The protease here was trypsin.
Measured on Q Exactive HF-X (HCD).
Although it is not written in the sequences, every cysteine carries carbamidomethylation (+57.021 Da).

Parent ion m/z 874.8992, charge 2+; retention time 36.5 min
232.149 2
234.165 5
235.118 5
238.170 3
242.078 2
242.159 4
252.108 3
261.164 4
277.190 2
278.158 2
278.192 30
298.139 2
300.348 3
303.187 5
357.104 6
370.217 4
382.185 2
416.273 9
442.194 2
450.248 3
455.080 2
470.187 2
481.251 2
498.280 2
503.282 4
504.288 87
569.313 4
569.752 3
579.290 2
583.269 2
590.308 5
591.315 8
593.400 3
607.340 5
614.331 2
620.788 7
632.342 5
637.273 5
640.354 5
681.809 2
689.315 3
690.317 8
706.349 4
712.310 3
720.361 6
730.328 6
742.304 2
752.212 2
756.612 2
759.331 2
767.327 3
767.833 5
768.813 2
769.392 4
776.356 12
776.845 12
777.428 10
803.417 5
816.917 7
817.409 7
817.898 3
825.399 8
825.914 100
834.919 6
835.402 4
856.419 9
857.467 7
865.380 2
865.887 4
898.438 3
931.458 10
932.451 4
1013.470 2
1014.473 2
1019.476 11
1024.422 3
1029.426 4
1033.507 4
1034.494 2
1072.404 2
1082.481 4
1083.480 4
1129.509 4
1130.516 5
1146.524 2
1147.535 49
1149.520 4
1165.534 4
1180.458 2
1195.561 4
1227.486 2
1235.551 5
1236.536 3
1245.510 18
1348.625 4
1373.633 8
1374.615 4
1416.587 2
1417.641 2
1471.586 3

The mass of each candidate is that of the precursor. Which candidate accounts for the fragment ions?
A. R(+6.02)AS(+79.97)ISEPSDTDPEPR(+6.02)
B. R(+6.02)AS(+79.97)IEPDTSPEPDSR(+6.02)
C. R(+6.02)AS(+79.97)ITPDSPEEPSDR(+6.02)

R(+6.02)AS(+79.97)ISEPSDTDPEPR(+6.02), candidate A. b and y ions matched: 11 for A, 4 for B and 4 for C.

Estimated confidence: 0.99
Peak labels:
234.165  b2
261.164  y2-17
278.192  y2
303.187  b3-98
416.273  b4-98
504.288  y4
583.269  b5-18
632.342  b6-98
712.310  b6-18
720.361  y6
730.328  b6
825.914  parent-98(2+)
865.887  parent-18(2+)
931.458  b9-98
1019.476  y9
1029.426  b9
1130.516  y10-18
1147.535  b11-98
1227.486  b11-18
1235.551  y11
1245.510  b11
1348.625  y12
1373.633  b13-98
1417.641  y13-98
1471.586  b13